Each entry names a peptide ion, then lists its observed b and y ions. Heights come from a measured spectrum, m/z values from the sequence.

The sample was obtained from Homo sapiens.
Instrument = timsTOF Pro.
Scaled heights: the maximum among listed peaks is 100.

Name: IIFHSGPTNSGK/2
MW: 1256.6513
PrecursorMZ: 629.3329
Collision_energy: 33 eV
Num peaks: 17
204.134 30 y2
291.166 13 y3
374.244 23 b3
405.209 26 y4
506.257 30 y5
511.303 19 b4
598.335 26 b5
603.310 34 y6
655.356 20 b6
660.331 31 y7
747.363 100 y8
853.457 27 b8
884.422 55 y9
967.500 21 b9
1031.490 38 y10
1054.532 25 b10
1111.553 29 b11

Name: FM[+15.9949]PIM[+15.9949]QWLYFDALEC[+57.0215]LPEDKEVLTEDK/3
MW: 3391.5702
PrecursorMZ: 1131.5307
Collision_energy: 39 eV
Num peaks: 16
295.111 100 b2
392.164 7 b3
481.264 39 y8++
492.230 30 y4
505.248 47 b4
651.825 54 y11++
780.342 26 b6
944.964 43 y16++
961.520 15 y8
1002.478 24 y17++
1076.547 31 y9
1157.543 30 y19++
1214.085 35 y20++
1280.583 7 b20++
1302.642 15 y11
1394.639 14 b22++

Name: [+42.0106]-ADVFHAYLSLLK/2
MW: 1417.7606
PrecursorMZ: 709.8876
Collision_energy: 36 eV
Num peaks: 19
229.082 5 b2
260.197 34 y2
328.150 57 b3
373.281 23 y3
460.313 41 y4
475.219 28 b4
573.397 42 y5
612.278 52 b5
683.315 79 b6
736.460 79 y6
807.497 100 y7
846.378 56 b7
944.556 63 y8
959.462 17 b8
1046.494 6 b9
1091.625 37 y9
1159.578 12 b10
1190.693 12 y10
1272.662 28 b11

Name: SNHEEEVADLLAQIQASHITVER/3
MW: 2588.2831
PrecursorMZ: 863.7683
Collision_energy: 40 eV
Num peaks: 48
304.162 42 y2
339.141 16 b3
377.714 32 y6++
403.230 44 y3
413.172 29 b7++
421.230 29 y7++
456.749 48 y8++
468.184 85 b4
504.278 71 y4
506.204 62 b9++
520.778 43 y9++
562.746 71 b10++
577.320 31 y10++
597.226 34 b5
617.362 56 y5
619.288 96 b11++
641.349 29 y11++
654.807 32 b12++
676.868 35 y12++
718.836 44 b13++
726.269 100 b6
733.410 32 y13++
754.421 61 y6
789.952 27 y14++
825.337 22 b7
841.453 18 y7
847.465 29 y15++
882.984 62 y16++
896.374 7 b8
912.490 76 y8
918.442 6 b17++
932.518 27 y17++
997.039 20 y18++
1011.401 31 b9
1040.548 64 y9
1061.561 27 y19++
1094.037 30 b20++
1124.485 24 b10
1126.082 49 y20++
1143.572 27 b21++
1153.632 7 y10
1194.611 31 y21++
1208.093 37 b22++
1237.570 32 b11
1281.691 31 y11
1308.607 27 b12
1352.728 46 y12
1436.665 23 b13

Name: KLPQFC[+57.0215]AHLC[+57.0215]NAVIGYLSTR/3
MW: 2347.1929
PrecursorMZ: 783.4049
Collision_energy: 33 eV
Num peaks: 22
242.186 54 b2
339.239 48 b3
476.283 69 y4
491.750 80 b8++
548.292 68 b9++
628.307 29 b10++
639.346 64 y5
685.329 61 b11++
696.367 100 y6
720.847 53 b12++
770.382 44 b13++
787.909 54 y14++
809.452 72 y7
826.924 64 b14++
908.520 44 y8
936.966 31 b16++
941.459 72 y16++
979.557 61 y9
1005.488 37 y17++
1054.014 100 y18++
1093.600 30 y10
1503.774 9 y13

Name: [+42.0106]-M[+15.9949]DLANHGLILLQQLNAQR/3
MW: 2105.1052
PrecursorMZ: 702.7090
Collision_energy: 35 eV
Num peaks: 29
303.178 10 y2
305.080 23 b2
374.215 4 y3
399.166 29 b7++
418.164 10 b3
429.233 38 y7++
455.708 40 b8++
488.258 83 y4
489.201 19 b4
568.792 20 b10++
601.342 80 y5
625.334 5 b11++
655.401 19 y11++
689.363 53 b12++
729.400 91 y6
740.303 16 b6
753.393 21 b13++
797.325 19 b7
809.935 28 b14++
857.459 100 y7
910.409 55 b8
959.037 18 y17++
970.543 27 y8
1023.493 30 b9
1083.627 30 y9
1136.577 9 b10
1196.711 22 y10
1249.661 22 b11
1377.719 10 b12

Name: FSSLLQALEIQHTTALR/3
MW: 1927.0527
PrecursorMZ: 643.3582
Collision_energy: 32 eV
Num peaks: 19
413.730 72 y7++
435.224 32 b4
460.288 53 y4
470.272 64 y8++
534.793 39 y9++
561.336 75 y5
591.336 52 y10++
626.854 100 y11++
690.883 65 y12++
698.394 28 y6
747.404 69 b7
747.425 36 y13++
826.453 49 y7
847.483 84 y15++
890.999 77 y16++
939.537 43 y8
1068.580 43 y9
1181.664 50 y10
1380.759 22 y12

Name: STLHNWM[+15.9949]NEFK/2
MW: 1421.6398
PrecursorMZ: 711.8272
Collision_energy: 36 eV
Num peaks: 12
294.181 100 y2
423.224 65 y3
439.230 63 b4
537.267 82 y4
553.273 38 b5
739.352 87 b6
870.381 16 y6
984.424 18 y7
1121.483 15 y8
1129.473 38 b9
1234.567 87 y9
1276.542 56 b10